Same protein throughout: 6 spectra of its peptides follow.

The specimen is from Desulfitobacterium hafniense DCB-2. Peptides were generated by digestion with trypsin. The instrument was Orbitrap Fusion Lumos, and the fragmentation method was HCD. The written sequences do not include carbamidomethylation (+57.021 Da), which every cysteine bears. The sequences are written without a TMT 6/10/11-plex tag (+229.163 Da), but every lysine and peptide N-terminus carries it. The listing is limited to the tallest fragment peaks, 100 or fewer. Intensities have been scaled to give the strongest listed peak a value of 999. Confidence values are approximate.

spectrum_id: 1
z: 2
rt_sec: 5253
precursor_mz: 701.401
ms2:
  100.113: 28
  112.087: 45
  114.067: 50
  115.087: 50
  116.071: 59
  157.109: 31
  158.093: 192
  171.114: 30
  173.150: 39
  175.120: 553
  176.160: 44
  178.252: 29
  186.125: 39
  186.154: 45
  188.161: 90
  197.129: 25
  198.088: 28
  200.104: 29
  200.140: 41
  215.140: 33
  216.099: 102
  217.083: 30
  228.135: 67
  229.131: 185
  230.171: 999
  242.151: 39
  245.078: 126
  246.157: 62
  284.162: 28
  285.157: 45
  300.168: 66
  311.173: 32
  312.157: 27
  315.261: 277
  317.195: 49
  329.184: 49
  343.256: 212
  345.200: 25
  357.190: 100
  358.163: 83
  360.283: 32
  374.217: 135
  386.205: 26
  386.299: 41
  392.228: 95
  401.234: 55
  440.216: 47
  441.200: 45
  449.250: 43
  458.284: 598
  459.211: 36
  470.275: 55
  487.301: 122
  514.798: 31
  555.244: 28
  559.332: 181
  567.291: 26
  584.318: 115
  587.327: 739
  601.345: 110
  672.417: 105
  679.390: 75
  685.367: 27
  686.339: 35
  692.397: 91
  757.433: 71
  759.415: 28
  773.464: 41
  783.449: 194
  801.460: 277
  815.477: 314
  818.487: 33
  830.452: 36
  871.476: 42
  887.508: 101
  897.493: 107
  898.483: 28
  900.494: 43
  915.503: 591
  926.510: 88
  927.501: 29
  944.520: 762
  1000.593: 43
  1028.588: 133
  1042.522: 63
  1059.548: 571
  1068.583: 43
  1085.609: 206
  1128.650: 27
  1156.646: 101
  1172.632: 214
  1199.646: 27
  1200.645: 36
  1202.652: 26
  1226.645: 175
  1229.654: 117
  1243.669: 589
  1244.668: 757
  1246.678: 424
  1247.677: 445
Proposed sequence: IDEITNLGAAR
Confidence: 99%
Not ruled out: none in contention
Annotated peaks:
- 112.087: immonium R-NH3
- 157.109: y1-H2O
- 158.093: y1-NH3
- 171.114: internal-LG
- 175.120: y1
- 197.129: internal-IT-H2O
- 198.088: internal-TN-H2O
- 200.104: internal-GAA
- 200.140: internal-NL-CO
- 215.140: internal-IT
- 216.099: internal-TN
- 217.083: internal-DE-CO
- 228.135: internal-NL
- 229.131: y2-NH3
- 230.171: tag ion
- 242.151: internal-LGA
- 245.078: internal-DE
- 246.157: y2
- 285.157: internal-NLG
- 300.168: y3-NH3
- 311.173: internal-ITN-H2O
- 315.261: a1
- 317.195: y3
- 329.184: internal-ITN
- 343.256: b1
- 357.190: y4-NH3
- 358.163: internal-DEI
- 374.217: y4
- 386.205: internal-TNLG
- 458.284: b2
- 459.211: internal-DEIT
- 470.275: y5-NH3
- 487.301: y5
- 559.332: a3
- 584.318: y6-NH3
- 587.327: b3
- 601.345: y6
- 685.367: y7-NH3
- 692.397: p-H2O^2+
- 773.464: a5
- 783.449: b5-H2O
- 801.460: b5
- 815.477: y8
- 887.508: a6
- 897.493: b6-H2O
- 898.483: b6-NH3
- 915.503: b6
- 926.510: y9-H2O
- 927.501: y9-NH3
- 944.520: y9
- 1000.593: a7
- 1028.588: b7
- 1042.522: y10-NH3
- 1059.548: y10
- 1068.583: b8-NH3
- 1085.609: b8
- 1128.650: a9
- 1156.646: b9

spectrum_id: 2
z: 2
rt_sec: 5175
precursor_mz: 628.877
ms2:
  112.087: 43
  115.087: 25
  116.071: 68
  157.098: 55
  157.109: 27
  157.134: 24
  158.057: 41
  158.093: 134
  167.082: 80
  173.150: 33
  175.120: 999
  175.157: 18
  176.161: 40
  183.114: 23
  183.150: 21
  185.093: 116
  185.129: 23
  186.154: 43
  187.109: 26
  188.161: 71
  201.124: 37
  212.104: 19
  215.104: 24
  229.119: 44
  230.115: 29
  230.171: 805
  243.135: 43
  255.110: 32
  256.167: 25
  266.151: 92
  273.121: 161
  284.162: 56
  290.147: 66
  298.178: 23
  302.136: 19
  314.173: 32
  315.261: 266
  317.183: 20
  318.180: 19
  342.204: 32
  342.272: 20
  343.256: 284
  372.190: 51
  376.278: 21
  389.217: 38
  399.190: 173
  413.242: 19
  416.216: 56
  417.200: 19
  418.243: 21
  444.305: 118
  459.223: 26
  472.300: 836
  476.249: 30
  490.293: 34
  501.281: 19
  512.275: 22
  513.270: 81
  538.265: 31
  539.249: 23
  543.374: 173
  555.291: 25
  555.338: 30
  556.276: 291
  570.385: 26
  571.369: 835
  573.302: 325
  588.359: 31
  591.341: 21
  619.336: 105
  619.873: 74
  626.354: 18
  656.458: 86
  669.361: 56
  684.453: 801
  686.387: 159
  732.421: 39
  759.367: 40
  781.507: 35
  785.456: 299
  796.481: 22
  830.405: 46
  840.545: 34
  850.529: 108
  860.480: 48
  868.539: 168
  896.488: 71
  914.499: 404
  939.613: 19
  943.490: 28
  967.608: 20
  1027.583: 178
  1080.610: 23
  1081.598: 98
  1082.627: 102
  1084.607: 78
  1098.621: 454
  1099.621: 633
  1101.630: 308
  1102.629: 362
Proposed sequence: IEVLPSVDR
Confidence: 99%
Not ruled out: none in contention
Annotated peaks:
- 112.087: immonium R-NH3
- 157.098: internal-PS-CO
- 157.109: y1-H2O
- 158.093: y1-NH3
- 167.082: internal-PS-H2O
- 175.120: y1
- 185.093: internal-PS
- 187.109: internal-SV
- 201.124: internal-EV-CO
- 215.104: internal-VD
- 229.119: internal-EV
- 230.115: y4-NH3^2+
- 230.171: tag ion
- 266.151: internal-PSV-H2O
- 273.121: y2-NH3
- 284.162: internal-PSV
- 290.147: y2
- 298.178: internal-LPS
- 302.136: internal-SVD
- 315.261: a1
- 342.204: internal-EVL
- 343.256: b1
- 372.190: y3-NH3
- 389.217: y3
- 399.190: internal-PSVD
- 444.305: a2
- 459.223: y4-NH3
- 472.300: b2
- 476.249: y4
- 543.374: a3
- 555.291: y5-H2O
- 556.276: y5-NH3
- 571.369: b3
- 573.302: y5
- 619.873: p-H2O^2+
- 656.458: a4
- 669.361: y6-NH3
- 684.453: b4
- 686.387: y6
- 781.507: b5
- 785.456: y7
- 840.545: a6
- 850.529: b6-H2O
- 868.539: b6
- 896.488: y8-H2O
- 914.499: y8
- 939.613: a7
- 967.608: b7
- 1082.627: b8

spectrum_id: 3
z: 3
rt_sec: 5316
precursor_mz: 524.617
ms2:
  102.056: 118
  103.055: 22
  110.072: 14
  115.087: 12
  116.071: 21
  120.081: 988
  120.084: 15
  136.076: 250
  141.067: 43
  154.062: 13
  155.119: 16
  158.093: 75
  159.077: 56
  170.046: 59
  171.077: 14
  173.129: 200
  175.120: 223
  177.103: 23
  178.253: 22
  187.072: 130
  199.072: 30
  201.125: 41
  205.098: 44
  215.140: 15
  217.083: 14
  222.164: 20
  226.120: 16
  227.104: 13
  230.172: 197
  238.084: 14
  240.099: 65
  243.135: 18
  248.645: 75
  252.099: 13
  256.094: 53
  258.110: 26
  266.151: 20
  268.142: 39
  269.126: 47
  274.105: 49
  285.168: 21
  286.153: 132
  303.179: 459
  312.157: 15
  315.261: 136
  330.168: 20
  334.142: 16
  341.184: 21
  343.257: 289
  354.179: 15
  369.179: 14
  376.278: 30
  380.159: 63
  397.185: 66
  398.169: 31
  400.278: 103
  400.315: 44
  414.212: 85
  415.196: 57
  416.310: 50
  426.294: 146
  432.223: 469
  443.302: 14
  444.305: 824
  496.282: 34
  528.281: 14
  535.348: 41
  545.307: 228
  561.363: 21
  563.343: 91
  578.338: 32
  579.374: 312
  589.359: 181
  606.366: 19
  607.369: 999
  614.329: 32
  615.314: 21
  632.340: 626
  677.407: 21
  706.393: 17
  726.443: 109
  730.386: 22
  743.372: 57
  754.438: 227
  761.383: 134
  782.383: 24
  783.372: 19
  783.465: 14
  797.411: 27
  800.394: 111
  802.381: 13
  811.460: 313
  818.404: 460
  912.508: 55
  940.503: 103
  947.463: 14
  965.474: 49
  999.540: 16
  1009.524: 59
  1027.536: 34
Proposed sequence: ITYFGESIEQR
Confidence: 99%
Not ruled out: none in contention
Annotated peaks:
- 102.056: immonium E
- 120.081: immonium F
- 136.076: immonium Y
- 158.093: y1-NH3
- 159.077: internal-GE-CO
- 173.129: internal-SI-CO
- 175.120: y1
- 177.103: internal-FG-CO
- 187.072: internal-GE
- 199.072: internal-ES-H2O
- 201.125: internal-SI
- 205.098: internal-FG
- 215.140: internal-IE-CO
- 217.083: internal-ES
- 230.172: tag ion
- 240.099: internal-EQ-H2O
- 243.135: internal-IE
- 256.094: internal-GES-H2O
- 258.110: internal-EQ
- 274.105: internal-GES
- 285.168: y2-H2O
- 286.153: y2-NH3
- 303.179: y2
- 312.157: internal-ESI-H2O
- 315.261: a1
- 330.168: internal-ESI
- 334.142: internal-FGE
- 343.257: b1
- 414.212: y3-H2O
- 415.196: y3-NH3
- 416.310: a2
- 426.294: b2-H2O
- 432.223: y3
- 444.305: b2
- 528.281: y4-NH3
- 545.307: y4
- 579.374: a3
- 589.359: b3-H2O
- 607.369: b3
- 614.329: y5-H2O
- 615.314: y5-NH3
- 632.340: y5
- 726.443: a4
- 743.372: y6-H2O
- 754.438: b4
- 761.383: y6
- 783.465: a5
- 800.394: y7-H2O
- 811.460: b5
- 818.404: y7
- 912.508: a6
- 940.503: b6
- 947.463: y8-H2O
- 965.474: y8
- 999.540: a7
- 1009.524: b7-H2O
- 1027.536: b7

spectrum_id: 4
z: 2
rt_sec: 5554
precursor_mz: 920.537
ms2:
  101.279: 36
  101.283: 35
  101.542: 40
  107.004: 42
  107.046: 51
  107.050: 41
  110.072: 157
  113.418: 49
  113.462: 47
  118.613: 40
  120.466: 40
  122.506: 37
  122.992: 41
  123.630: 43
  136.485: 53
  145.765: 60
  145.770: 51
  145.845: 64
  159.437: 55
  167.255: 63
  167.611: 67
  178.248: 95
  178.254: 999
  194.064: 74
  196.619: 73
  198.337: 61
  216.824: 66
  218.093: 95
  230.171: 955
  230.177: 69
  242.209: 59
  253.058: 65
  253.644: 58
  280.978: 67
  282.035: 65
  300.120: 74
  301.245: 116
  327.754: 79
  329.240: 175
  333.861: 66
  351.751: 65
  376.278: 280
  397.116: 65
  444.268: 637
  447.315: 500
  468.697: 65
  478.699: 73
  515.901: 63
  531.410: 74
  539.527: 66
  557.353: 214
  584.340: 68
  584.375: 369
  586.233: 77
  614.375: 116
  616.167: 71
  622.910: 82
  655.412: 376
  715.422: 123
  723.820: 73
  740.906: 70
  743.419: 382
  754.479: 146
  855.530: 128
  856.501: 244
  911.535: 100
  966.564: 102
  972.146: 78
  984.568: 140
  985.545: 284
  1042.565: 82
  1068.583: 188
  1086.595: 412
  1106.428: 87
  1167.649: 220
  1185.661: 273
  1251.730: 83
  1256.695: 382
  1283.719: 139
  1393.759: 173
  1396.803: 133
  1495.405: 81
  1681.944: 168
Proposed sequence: VDIGEIETVAHAK
Confidence: 99%
Not ruled out: none in contention
Annotated peaks:
- 110.072: immonium H
- 230.171: tag ion
- 301.245: a1
- 329.240: b1
- 376.278: y1
- 444.268: b2
- 447.315: y2
- 557.353: b3
- 584.375: y3
- 614.375: b4
- 655.412: y4
- 715.422: a5
- 743.419: b5
- 754.479: y5
- 855.530: y6
- 856.501: b6
- 911.535: p-H2O^2+
- 966.564: y7-H2O
- 984.568: y7
- 985.545: b7
- 1068.583: b8-H2O
- 1086.595: b8
- 1167.649: b9-H2O
- 1185.661: b9
- 1256.695: b10
- 1283.719: y10
- 1393.759: b11
- 1396.803: y11

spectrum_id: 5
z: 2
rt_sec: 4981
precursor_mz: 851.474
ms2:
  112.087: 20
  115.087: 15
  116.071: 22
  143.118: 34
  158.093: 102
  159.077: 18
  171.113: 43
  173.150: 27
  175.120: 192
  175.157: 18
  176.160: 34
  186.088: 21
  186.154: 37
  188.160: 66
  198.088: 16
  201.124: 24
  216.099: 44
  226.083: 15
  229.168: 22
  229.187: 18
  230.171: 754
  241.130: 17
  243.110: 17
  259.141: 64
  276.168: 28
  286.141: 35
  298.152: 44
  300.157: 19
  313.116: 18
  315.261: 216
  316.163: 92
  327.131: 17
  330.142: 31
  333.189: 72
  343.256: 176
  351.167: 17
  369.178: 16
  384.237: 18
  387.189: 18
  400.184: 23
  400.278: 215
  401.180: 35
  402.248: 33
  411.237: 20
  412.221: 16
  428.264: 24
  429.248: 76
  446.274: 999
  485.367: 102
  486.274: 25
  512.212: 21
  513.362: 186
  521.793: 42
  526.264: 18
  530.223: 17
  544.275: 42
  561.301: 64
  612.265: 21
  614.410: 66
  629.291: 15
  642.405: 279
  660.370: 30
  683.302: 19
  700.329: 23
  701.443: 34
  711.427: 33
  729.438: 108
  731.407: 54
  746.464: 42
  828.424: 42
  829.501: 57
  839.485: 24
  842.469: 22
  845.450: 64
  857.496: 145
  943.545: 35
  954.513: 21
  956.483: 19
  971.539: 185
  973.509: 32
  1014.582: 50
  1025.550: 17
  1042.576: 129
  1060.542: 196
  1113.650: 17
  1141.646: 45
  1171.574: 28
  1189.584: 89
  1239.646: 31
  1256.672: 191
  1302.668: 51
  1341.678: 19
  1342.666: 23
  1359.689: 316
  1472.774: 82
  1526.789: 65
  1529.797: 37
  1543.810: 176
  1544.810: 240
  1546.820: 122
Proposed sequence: IGLESQNAVDLGTR
Confidence: 99%
Not ruled out: none in contention
Annotated peaks:
- 112.087: immonium R-NH3
- 143.118: internal-GL-CO
- 158.093: y1-NH3
- 159.077: internal-GT
- 171.113: internal-GL
- 175.120: y1
- 186.088: internal-NA
- 198.088: internal-SQ-H2O
- 216.099: internal-SQ
- 230.171: tag ion
- 243.110: internal-QN
- 259.141: y2-NH3
- 276.168: y2
- 286.141: internal-AVD
- 300.157: internal-GLE
- 315.261: a1
- 316.163: y3-NH3
- 330.142: internal-SQN
- 333.189: y3
- 343.256: b1
- 387.189: internal-GLES
- 400.184: internal-NAVD
- 400.278: b2
- 401.180: internal-SQNA
- 428.264: y4-H2O
- 429.248: y4-NH3
- 446.274: y4
- 485.367: a3
- 513.362: b3
- 544.275: y5-NH3
- 561.301: y5
- 614.410: a4
- 642.405: b4
- 660.370: y6
- 701.443: a5
- 711.427: b5-H2O
- 729.438: b5
- 731.407: y7
- 828.424: y8-NH3
- 829.501: a6
- 839.485: b6-H2O
- 842.469: p-H2O^2+
- 845.450: y8
- 857.496: b6
- 943.545: a7
- 954.513: b7-NH3
- 956.483: y9-NH3
- 971.539: b7
- 973.509: y9
- 1014.582: a8
- 1025.550: b8-NH3
- 1042.576: b8
- 1060.542: y10
- 1113.650: a9
- 1141.646: b9
- 1171.574: y11-H2O
- 1189.584: y11
- 1239.646: b10-NH3
- 1256.672: b10
- 1302.668: y12
- 1341.678: y13-H2O
- 1342.666: y13-NH3
- 1359.689: y13

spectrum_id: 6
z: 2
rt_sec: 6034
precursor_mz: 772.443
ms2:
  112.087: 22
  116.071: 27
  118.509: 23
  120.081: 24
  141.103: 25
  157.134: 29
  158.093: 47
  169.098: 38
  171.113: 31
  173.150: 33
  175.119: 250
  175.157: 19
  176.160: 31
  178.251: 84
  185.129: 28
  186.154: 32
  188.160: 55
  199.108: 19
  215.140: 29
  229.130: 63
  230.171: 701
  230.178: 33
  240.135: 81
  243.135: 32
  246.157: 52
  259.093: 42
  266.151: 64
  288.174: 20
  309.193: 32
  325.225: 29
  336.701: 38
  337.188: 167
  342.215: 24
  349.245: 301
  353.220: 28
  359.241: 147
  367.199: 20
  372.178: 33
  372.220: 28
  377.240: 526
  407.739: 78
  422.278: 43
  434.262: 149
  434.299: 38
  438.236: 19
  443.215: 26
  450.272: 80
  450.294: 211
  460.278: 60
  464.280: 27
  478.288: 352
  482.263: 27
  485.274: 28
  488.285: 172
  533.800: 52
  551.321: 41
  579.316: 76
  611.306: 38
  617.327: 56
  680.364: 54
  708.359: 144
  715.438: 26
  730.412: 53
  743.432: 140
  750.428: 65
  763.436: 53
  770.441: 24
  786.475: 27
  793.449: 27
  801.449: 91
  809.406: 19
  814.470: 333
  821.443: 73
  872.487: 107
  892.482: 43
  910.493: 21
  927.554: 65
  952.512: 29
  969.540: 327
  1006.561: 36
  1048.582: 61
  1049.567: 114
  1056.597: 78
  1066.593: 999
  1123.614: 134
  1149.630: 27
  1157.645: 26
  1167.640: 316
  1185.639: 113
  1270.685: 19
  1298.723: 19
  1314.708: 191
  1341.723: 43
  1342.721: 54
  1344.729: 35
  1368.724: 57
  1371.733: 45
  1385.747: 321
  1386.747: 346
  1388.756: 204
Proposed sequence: FTPPAAIEEIAR
Confidence: 99%
Not ruled out: none in contention
Annotated peaks:
- 112.087: immonium R-NH3
- 120.081: immonium F
- 141.103: internal-PA-CO
- 157.134: internal-AI-CO
- 158.093: y1-NH3
- 169.098: internal-PA
- 171.113: internal-TP-CO
- 175.119: y1
- 185.129: internal-AI
- 199.108: internal-TP
- 215.140: internal-IE-CO
- 229.130: y2-NH3
- 230.171: tag ion
- 240.135: internal-PAA
- 243.135: internal-IE
- 246.157: y2
- 259.093: internal-EE
- 266.151: internal-PPA
- 337.188: internal-PPAA
- 342.215: y3-NH3
- 349.245: a1
- 353.220: internal-PAAI
- 359.241: y3
- 367.199: internal-TPPA
- 372.178: internal-IEE
- 377.240: b1
- 443.215: internal-AIEE
- 450.272: internal-PPAAI
- 450.294: a2
- 460.278: b2-H2O
- 478.288: b2
- 482.263: internal-PAAIE
- 485.274: y9^2+
- 488.285: y4
- 533.800: y10^2+
- 579.316: internal-PPAAIE
- 611.306: internal-PAAIEE
- 617.327: y5
- 715.438: a5
- 730.412: y6
- 743.432: b5
- 763.436: p-H2O^2+
- 786.475: a6
- 801.449: y7
- 814.470: b6
- 872.487: y8
- 927.554: b7
- 952.512: y9-NH3
- 969.540: y9
- 1048.582: y10-H2O
- 1049.567: y10-NH3
- 1056.597: b8
- 1066.593: y10
- 1149.630: y11-H2O
- 1157.645: a9
- 1167.640: y11
- 1185.639: b9
- 1298.723: b10

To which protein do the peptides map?
CoA-substrate-specific enzyme activase (Dhaf_2933, B8FYN3).

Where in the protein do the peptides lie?
ITYFGESIEQR (110-120), VDIGEIETVAHAK (394-406), IGLESQNAVDLGTR (470-483), IDEITNLGAAR (962-972), IEVLPSVDR (1038-1046), FTPPAAIEEIAR (1304-1315).

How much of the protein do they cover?
The sequence coverage is 70 of 1415 residues, equal to 5%.